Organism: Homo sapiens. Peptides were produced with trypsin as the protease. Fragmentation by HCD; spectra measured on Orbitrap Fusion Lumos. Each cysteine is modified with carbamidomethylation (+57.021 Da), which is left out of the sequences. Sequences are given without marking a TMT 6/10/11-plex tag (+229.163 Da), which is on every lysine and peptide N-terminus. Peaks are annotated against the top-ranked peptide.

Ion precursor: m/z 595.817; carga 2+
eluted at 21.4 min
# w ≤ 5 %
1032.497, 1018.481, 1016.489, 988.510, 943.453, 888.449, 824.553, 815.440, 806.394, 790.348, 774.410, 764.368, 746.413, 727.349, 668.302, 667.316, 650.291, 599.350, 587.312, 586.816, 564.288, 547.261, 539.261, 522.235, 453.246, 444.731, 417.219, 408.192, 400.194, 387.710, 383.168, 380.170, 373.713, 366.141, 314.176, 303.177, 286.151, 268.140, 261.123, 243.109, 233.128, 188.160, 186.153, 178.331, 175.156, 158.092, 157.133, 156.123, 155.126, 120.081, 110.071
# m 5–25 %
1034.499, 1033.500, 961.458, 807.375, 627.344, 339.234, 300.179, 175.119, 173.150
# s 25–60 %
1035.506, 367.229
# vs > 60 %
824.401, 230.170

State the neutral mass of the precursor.
It comes to 1189.619 Da, via (m/z − 1.00728) × 2.

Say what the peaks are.
imm. H = 110.07, imm. F = 120.08, y_1-NH3 = 158.09, y_1 = 175.12, tag ion = 230.17, int PY-CO = 233.13, int NQ = 243.11, int PY = 261.12, y_2-NH3 = 286.15, y_2 = 303.18, a_1 = 339.23, b_1 = 367.23, b_4++ = 387.71, y_3-NH3 = 400.19, int PYF = 408.19, y_3 = 417.22, b_5++ = 444.73, int PYFN = 522.24, y_4-NH3 = 547.26, y_4 = 564.29, prec-H2O++ = 586.82, prec-H2O++ 13C = 587.31, a_3 = 599.35, b_3 = 627.34, int PYFNQ = 650.29, y_5 = 727.35, a_4 = 746.41, b_4 = 774.41, y_6-NH3 = 807.38, y_6 = 824.40, b_5 = 888.45

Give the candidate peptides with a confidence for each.
HPYFNQR (confidence 0.99)

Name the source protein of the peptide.
Aldo-keto reductase family 1 member C1 (AKR1C1, Q04828), residues 194 to 200 (not unique: other genes encoding it, 1).